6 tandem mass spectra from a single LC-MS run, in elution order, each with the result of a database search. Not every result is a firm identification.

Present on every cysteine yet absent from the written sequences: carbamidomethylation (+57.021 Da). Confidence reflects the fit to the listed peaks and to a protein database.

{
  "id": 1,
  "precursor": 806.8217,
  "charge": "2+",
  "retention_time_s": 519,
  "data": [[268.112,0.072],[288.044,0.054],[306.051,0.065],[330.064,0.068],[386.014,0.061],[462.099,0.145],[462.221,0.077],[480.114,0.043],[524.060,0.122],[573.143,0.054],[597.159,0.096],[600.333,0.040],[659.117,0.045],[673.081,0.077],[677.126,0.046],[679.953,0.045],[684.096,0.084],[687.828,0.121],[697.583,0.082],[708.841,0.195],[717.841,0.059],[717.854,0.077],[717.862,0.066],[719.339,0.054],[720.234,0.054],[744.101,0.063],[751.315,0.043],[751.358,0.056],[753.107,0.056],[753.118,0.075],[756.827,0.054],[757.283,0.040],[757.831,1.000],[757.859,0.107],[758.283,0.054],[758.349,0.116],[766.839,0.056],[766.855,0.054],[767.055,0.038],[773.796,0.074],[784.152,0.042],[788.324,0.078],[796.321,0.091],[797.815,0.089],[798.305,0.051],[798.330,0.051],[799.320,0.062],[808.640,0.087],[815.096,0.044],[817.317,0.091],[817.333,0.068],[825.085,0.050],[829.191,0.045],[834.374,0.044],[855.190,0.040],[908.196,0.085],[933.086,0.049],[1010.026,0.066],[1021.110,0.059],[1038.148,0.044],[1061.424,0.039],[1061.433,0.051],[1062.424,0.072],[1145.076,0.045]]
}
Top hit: SGS(+79.97)RGRDS(+79.97)PYQSR (0.20) / SGS(+79.97)RGRDSPYQS(+79.97)R (0.15) / S(+79.97)GSRGRDS(+79.97)PYQSR (0.10) / S(+79.97)GSRGRDSPYQS(+79.97)R (0.10)
Peaks accounted for (best match):
- y_6-H3PO4, 719.34
- prec-H3PO4++, 757.83
- b_7, 796.32
- prec-H2O++, 797.82
- prec-NH3++, 798.31
- y_6-H2O, 799.32
- y_6, 817.32
- y_7-H3PO4, 834.37

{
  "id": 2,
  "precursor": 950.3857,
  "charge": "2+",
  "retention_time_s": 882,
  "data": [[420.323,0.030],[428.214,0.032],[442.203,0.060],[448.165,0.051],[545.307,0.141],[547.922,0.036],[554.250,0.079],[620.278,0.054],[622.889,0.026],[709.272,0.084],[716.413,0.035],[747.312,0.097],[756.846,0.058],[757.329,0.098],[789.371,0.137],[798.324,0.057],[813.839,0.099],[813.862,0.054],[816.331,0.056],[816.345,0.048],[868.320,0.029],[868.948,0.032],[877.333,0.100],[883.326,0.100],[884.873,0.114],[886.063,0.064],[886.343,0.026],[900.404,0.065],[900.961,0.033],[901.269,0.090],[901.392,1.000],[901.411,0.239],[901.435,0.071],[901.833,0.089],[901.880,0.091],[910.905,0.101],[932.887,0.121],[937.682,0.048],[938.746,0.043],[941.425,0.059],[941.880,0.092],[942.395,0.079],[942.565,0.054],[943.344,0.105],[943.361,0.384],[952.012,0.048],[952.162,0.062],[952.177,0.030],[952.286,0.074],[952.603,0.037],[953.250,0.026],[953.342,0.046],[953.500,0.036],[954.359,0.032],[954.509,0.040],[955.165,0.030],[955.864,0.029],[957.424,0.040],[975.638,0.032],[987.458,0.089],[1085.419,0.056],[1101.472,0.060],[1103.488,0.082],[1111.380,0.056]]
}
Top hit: GTDDSPKDS(+79.97)QEDLQER (0.90)
Peaks accounted for:
- internal-DSPK, 428.21
- y_4, 545.31
- y_12-H2O++, 747.31
- y_6, 789.37
- b_8-H2O, 798.32
- y_13++, 813.84
- b_8, 816.33
- y_7-NH3, 900.40
- prec-H3PO4++, 901.39
- prec-NH3++, 941.88
- y_9-H3PO4, 1101.47
- b_10, 1111.38

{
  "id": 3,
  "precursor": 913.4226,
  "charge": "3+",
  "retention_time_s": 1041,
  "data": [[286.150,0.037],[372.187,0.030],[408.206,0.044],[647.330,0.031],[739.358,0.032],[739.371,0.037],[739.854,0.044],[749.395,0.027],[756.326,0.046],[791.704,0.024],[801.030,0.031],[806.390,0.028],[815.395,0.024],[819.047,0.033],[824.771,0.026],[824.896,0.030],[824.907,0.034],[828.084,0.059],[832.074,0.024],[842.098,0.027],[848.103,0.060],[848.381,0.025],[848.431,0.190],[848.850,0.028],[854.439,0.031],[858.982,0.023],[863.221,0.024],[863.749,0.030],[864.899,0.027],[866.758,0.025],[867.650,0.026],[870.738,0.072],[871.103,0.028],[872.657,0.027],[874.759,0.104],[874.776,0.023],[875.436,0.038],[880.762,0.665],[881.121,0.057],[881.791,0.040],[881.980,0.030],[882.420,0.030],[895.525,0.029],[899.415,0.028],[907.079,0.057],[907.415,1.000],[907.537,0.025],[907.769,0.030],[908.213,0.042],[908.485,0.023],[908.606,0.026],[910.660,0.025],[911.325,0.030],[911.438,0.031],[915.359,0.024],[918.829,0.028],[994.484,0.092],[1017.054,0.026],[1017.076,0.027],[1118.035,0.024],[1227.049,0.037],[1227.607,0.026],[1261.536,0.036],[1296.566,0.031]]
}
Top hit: no confident match

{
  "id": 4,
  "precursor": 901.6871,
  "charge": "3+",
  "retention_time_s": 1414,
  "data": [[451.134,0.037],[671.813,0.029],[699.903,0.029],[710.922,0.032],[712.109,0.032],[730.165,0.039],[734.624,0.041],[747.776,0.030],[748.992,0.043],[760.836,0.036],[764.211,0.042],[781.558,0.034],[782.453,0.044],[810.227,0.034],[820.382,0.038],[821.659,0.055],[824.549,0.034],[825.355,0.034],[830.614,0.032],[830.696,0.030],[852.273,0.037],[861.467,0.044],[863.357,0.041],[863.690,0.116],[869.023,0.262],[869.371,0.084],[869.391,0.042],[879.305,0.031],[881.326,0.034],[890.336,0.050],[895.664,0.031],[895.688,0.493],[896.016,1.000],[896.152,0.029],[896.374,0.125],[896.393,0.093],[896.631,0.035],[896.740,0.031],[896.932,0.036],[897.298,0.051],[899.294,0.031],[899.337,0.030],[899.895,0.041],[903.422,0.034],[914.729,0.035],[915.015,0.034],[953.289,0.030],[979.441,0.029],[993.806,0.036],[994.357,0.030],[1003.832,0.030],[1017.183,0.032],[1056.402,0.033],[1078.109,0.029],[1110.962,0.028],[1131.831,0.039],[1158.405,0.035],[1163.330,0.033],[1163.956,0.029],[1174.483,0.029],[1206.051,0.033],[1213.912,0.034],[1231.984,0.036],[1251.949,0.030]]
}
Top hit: QNGS(+79.97)NDSDRYS(+79.97)DNEEDSKIELK (0.20) / QNGS(+79.97)NDSDRYSDNEEDS(+79.97)KIELK (0.15) / QNGS(+79.97)NDS(+79.97)DRYSDNEEDSKIELK (0.05) / QNGSNDS(+79.97)DRYS(+79.97)DNEEDSKIELK (0.05)
Peaks accounted for (best match):
- y_13++, 825.36
- prec-H3PO4+++, 869.02
- prec-H2O+++, 895.69
- prec-NH3+++, 896.02
- b_16++, 993.81
- b_20-NH3++, 1213.91

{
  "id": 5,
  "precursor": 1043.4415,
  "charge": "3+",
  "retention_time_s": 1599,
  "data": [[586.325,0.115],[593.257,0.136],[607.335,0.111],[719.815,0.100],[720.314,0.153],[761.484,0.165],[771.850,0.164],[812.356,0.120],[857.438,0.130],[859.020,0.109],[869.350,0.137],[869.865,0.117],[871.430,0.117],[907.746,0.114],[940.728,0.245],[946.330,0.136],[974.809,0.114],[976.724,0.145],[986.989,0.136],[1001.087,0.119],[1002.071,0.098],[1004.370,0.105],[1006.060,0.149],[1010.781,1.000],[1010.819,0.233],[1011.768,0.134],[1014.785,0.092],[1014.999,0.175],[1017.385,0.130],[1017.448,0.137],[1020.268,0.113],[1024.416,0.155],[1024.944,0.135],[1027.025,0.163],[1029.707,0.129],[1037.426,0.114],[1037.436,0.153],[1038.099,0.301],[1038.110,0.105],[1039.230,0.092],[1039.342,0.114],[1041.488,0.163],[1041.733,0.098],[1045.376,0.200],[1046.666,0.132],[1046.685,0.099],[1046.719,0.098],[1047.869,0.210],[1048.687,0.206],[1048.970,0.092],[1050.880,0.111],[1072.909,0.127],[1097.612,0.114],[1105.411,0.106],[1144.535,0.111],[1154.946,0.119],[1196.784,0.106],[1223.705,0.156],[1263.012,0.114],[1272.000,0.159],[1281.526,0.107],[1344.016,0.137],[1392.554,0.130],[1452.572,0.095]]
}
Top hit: KVVDYSQFQESDDADEDY(+79.97)GRDSGPPTK (0.50) / KVVDYSQFQES(+79.97)DDADEDYGRDSGPPTK (0.05)
Peaks accounted for (best match):
- y_6, 586.33
- y_8, 857.44
- prec-H3PO4+++, 1010.78
- y_18++, 1017.39
- prec-H2O+++, 1037.44
- y_19-NH3++, 1072.91
- y_20++, 1154.95
- b_21++, 1272.00
- b_23++, 1344.02
- b_24++, 1392.55

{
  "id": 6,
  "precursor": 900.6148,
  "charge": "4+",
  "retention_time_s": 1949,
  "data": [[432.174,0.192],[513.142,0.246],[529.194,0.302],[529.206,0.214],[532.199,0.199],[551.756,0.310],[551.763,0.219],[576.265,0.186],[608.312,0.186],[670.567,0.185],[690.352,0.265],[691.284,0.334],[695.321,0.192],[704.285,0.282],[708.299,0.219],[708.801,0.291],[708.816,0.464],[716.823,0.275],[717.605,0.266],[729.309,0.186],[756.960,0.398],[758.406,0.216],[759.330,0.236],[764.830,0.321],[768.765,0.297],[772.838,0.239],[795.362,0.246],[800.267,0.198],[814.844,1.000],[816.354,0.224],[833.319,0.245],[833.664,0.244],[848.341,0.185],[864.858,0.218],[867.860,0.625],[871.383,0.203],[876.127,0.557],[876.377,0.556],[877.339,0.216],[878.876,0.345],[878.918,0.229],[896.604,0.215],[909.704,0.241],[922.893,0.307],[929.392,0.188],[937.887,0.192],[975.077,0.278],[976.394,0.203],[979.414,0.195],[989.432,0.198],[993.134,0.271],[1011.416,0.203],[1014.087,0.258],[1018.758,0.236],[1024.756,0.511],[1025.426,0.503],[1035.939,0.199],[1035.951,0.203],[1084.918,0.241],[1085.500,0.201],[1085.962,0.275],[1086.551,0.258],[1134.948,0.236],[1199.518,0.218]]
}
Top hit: DPDSNPYSLLDNTES(+79.97)DQTADTDASESHHSTNR (0.30) / DPDSNPYSLLDNT(+79.97)ESDQTADTDASESHHSTNR (0.15)
Peaks accounted for (best match):
- b_5, 529.19
- y_20+++, 756.96
- y_15++, 814.84
- y_22+++, 833.32
- prec-H3PO4++++, 876.13
- prec-H3PO4++++ M+1, 876.38
- y_16++, 878.88
- b_9, 989.43
- b_10-NH3, 1085.50
- y_20-H3PO4++, 1085.96
- y_20++, 1134.95
- b_11-H2O, 1199.52

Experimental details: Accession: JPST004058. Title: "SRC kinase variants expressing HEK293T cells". The sample is from Homo sapiens. The sample: strain: HEK293T; material: cell lysate; extract: TiO2 phosphopeptide enrichment; genotype: GFP only (control). The peptides result from digestion with trypsin.